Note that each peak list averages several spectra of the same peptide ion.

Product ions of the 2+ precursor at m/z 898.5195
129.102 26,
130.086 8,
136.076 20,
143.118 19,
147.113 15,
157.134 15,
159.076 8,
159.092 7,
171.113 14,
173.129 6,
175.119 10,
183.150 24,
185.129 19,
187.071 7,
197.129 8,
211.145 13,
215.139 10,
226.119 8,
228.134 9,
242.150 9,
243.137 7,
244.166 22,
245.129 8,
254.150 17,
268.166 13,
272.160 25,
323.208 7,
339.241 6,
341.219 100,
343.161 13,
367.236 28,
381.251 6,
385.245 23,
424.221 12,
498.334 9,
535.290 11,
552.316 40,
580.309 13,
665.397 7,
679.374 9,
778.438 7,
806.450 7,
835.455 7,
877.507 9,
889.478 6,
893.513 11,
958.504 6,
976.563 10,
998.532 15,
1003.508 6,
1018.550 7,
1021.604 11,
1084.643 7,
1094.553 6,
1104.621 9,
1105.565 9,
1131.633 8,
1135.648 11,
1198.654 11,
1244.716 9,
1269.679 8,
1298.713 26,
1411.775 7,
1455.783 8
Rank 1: ALSLIYNKDLLPNPPK (0.99)
Modified residues: none
Calculated monoisotopic mass: 1795.0244 Da
Share of listed intensity explained: 62%
Bonds covered: 13 of 15
Protein match: Maltose/maltodextrin-binding periplasmic protein (malE, P0AEX9)
Location: 138-153
Species: Escherichia coli
Order not fixed by the main ion series: A1-L2, P12-N13
Explained peaks: y1-H2O (129.102); y1-NH3 (130.086); immonium Y (136.076); y1 (147.113); a2 (157.134); LP-CO internal (183.150); b2 (185.129); LP internal (211.145); y2 (244.166); b3-H2O (254.150); b3 (272.160); y3-H2O (323.208); y3 (341.219); b4-H2O (367.236); b4 (385.245); b5 (498.334); y5-NH3 (535.290); y5 (552.316); y6 (665.397); y14++ (806.450); y8 (893.513); b9 (1018.550); y9 (1021.604); b10 (1131.633); y10 (1135.648); b11 (1244.716); y11 (1298.713); y12 (1411.775)

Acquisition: In terms of species, the sample is from Escherichia coli. For these spectra the fragmentation method was HCD.